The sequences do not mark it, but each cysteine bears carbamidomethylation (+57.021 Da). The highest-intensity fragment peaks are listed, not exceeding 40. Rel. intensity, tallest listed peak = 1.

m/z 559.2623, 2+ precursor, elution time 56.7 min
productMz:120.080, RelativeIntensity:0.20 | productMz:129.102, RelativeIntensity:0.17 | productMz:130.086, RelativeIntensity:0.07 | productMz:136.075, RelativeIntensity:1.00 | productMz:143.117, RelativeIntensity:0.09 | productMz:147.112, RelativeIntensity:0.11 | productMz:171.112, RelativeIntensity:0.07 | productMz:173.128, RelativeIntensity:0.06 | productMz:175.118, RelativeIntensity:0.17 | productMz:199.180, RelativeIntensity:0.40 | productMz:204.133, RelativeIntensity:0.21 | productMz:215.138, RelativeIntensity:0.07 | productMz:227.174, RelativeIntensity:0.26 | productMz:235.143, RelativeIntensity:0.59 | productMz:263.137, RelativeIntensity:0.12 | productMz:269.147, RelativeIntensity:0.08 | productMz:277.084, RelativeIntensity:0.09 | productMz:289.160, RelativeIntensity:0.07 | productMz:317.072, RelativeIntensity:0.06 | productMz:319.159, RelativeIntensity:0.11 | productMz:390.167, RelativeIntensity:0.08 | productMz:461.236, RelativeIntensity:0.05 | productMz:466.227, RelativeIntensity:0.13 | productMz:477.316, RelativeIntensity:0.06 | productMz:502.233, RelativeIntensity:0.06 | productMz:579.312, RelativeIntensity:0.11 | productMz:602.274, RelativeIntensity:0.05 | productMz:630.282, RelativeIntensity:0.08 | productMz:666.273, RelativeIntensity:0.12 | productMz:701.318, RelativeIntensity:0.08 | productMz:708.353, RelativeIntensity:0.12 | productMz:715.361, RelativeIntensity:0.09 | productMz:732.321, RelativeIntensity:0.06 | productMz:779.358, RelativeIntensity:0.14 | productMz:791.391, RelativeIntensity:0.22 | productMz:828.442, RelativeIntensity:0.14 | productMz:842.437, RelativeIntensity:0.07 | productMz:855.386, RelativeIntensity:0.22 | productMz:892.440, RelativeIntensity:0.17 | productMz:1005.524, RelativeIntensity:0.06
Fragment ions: y1 +K 147.112 | y2 +G 204.133 | y3 +D 319.159 | y4 +F 466.227 | y5 +L 579.312 | y6 +E 708.353 | y7 +M(ox) 855.386 | b2 +YV 263.137 | y1-18 129.102 | y1-17 130.086 | y7-64 791.391 | a2 235.143 | int. M(ox)E 277.084 | int. M(ox)EL 390.167 | immonium F 120.080 | immonium Y 136.075
Ranking:
1) YVM(ox)ELFDGK | very high
Molecular formula: C51H76N10O16S
Mass error: -5.5 ppm
Intensity explained: 58%
Bonds covered: 7 of 8
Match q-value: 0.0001
Protein match: Myomesin-1 (Myom1, Q62234)
Stretches of unproven order: Y1-V2
Probably co-isolated: HILIYSDVAQEDGGR [z=3] - y1 175.118 | y3 289.160 | b4 477.316 | y7 732.321 | b7 842.437

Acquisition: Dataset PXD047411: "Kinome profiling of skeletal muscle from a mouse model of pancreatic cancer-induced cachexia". Species sampled: Mus musculus. Sample details: strain: C57BL/6J; material: quadriceps muscle; extract: multiplexed kinase inhibitor bead enrichment. The digest was prepared with trypsin. Fragmentation by HCD; spectra measured on Q Exactive HF.